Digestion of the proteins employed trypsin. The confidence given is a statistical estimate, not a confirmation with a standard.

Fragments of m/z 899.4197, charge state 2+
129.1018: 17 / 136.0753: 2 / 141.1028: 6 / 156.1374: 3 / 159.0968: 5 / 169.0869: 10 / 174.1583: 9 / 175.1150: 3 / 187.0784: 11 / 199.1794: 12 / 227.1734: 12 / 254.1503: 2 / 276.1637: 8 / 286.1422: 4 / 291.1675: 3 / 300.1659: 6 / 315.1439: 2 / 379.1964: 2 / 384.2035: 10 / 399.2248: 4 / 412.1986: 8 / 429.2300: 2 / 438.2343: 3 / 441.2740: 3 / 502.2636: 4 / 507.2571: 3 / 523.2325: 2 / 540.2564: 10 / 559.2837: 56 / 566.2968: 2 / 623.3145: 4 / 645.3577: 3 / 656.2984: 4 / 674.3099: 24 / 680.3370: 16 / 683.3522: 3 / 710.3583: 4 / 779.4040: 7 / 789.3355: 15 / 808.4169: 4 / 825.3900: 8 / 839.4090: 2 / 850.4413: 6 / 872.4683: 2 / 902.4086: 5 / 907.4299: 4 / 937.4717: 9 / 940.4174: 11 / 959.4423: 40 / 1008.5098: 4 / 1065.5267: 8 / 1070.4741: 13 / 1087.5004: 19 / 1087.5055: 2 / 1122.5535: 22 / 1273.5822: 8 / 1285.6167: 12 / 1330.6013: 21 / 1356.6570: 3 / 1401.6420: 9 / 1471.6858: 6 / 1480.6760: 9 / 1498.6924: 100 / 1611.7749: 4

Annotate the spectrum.
ion	m/z
y2	276.1637
y4	502.2636
y5	559.2837
y6	674.3099
y7	789.3355
y9	959.4423
y10	1087.5004
y11	1273.5822
y12	1330.6013
y13	1401.6420
y14	1498.6924
y15	1611.7749
b8	839.4090
y6-H2O	656.2984
y10-NH3	1070.4741
y14-H2O	1480.6760
b4-H2O	379.1964
b6-H2O	507.2571
int GLD	286.1422
int WQ	315.1439
int PAGW	412.1986
int PAGWQ	540.2564

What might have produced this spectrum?
* EGIPAGWQGLDN[Deamidated]GPETR | 99%